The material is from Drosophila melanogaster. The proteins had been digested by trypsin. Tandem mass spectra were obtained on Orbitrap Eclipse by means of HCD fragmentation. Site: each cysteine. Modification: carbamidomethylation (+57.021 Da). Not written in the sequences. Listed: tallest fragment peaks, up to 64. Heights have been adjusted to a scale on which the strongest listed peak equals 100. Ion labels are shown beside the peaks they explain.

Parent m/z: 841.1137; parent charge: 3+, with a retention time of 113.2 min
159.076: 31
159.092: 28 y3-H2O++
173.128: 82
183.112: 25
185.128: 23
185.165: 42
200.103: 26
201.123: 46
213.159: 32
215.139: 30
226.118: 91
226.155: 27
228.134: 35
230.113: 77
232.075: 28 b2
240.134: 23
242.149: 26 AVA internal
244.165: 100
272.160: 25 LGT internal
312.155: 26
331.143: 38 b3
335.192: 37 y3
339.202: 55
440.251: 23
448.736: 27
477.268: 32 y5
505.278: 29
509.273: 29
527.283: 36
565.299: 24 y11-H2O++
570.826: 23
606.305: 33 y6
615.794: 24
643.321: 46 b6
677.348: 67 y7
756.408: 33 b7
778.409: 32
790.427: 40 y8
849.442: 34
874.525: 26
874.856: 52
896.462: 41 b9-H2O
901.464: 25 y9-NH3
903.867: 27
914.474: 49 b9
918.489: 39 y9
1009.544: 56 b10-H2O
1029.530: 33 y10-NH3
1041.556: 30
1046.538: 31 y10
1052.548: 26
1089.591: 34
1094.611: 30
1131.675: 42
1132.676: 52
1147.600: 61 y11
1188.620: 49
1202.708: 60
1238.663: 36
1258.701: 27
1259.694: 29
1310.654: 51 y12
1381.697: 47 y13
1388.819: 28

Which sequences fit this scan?
CAVAQLLGTLLAYTQQLAEAATSK (near certain)

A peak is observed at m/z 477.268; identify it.
It is y5 at m/z 477.268: the last 5 residues (AATSK), charge 1+.

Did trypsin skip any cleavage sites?
No site was missed.